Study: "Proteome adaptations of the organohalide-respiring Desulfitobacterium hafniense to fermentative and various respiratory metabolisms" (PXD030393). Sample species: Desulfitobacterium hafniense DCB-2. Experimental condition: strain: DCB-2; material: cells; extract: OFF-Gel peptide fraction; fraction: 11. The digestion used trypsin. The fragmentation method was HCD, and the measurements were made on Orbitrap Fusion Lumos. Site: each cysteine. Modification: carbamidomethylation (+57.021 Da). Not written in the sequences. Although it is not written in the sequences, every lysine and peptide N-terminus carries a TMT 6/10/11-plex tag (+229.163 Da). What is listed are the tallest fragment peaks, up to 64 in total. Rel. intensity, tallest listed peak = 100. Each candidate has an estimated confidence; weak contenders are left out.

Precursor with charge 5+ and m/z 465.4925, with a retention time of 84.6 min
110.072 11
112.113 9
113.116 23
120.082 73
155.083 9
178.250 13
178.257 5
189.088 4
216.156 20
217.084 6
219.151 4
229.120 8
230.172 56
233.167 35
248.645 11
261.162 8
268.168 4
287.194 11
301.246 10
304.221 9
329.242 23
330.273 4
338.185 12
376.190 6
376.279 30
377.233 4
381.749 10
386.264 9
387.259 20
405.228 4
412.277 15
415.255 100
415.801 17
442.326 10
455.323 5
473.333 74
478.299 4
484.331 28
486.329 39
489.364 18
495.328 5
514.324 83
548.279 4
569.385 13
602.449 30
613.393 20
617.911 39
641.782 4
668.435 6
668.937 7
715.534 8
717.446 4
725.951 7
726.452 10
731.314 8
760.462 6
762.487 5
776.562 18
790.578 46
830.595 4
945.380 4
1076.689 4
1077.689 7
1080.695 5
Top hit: GQVVFLDTPGIHKPK
Probability: 0.99
Elemental formula: C100[13C]12H182N23[15N]3O26
Precursor mass error: +9.8 ppm
Explained intensity: 69%
Bonds covered: 13 of 14
Protein: GTPase Era (era, B8FUL0)
Location: 60-74
Observed mass: 2322.426 Da
Order not fixed by the main ion series: G10-I11
Assignments:
110.072 11 H immonium
112.113 9 ?
113.116 23 ?
120.082 73 F immonium
155.083 9 internal PG
178.250 13 ?
178.257 5 ?
189.088 4 internal DT-CO
216.156 20 ?
217.084 6 internal DT
219.151 4 ?
229.120 8 internal LD
230.172 56 intact tag
233.167 35 internal FL-CO
248.645 11 ?
261.162 8 internal FL
268.168 4 internal PGI
287.194 11 b1
301.246 10 ?
304.221 9 ?
329.242 23 ?
330.273 4 ?
338.185 12 ?
376.190 6 internal FLD
376.279 30 y1
377.233 4 ?
381.749 10 ?
386.264 9 ?
387.259 20 a2
405.228 4 internal PGIH
412.277 15 y7+++
415.255 100 b2
415.801 17 y3++
442.326 10 ?
455.323 5 y2-H2O
473.333 74 y2
478.299 4 ?
484.331 28 y4++
486.329 39 a3
489.364 18 ?
495.328 5 internal HK
514.324 83 b3
548.279 4 ?
569.385 13 y6++
602.449 30 ?
613.393 20 b4
617.911 39 y7++
641.782 4 ?
668.435 6 y8++
668.937 7 y8++ isotope
715.534 8 ?
717.446 4 ?
725.951 7 y9++
726.452 10 y9++ isotope
731.314 8 ?
760.462 6 b5
762.487 5 internal PGIHK
776.562 18 ?
790.578 46 ?
830.595 4 y3
945.380 4 ?
1076.689 4 ?
1077.689 7 ?
1080.695 5 ?